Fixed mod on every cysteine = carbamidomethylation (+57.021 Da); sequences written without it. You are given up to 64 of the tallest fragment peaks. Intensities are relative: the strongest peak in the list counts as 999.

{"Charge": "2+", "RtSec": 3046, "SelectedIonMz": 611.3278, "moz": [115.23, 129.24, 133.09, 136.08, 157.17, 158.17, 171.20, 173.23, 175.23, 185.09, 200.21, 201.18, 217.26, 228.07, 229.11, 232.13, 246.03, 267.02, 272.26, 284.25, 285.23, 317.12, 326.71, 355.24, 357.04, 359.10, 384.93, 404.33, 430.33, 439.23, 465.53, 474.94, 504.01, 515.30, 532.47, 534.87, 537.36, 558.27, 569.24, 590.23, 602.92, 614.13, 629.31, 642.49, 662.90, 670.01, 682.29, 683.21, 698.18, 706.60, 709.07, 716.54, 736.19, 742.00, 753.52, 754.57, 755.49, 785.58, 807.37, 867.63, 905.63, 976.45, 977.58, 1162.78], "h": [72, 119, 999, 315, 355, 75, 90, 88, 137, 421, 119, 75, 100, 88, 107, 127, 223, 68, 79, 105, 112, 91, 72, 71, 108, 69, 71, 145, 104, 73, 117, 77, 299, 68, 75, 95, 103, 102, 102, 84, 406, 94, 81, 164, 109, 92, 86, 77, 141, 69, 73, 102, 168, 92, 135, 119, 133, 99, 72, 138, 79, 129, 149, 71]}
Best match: AKTEGAFTVALN (0.98)
Theoretical neutral mass: 1220.6401 Da; Precursor mass error: +0.8 ppm; Protein: Succinyl-CoA--3-ketoacid-CoA transferase (BK022_24680, A0A1S1P0B2); Protein positions: 208-219; Residues whose order the peaks leave open: A1-K2, T3-E4, G5-A6, F7-V9
Fragment ions: 115.23 -> y1-18; 133.09 -> y1; 200.21 -> b2; 228.07 -> y2-18; 229.11 -> y2-17; 246.03 -> y2; 284.25 -> b3-17; 317.12 -> y3; 430.33 -> b4; 558.27 -> b6; 905.63 -> b9; 976.45 -> b10

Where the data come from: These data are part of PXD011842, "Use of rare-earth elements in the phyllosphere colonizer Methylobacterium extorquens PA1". Source species: Methylorubrum extorquens PA1. The sample: strain: PA1; material: bacterial cells. The proteins were cleaved with trypsin. Precursors were fragmented using HCD; instrument: Orbitrap Fusion. The fragment scans are low resolution (about ±0.5 m/z).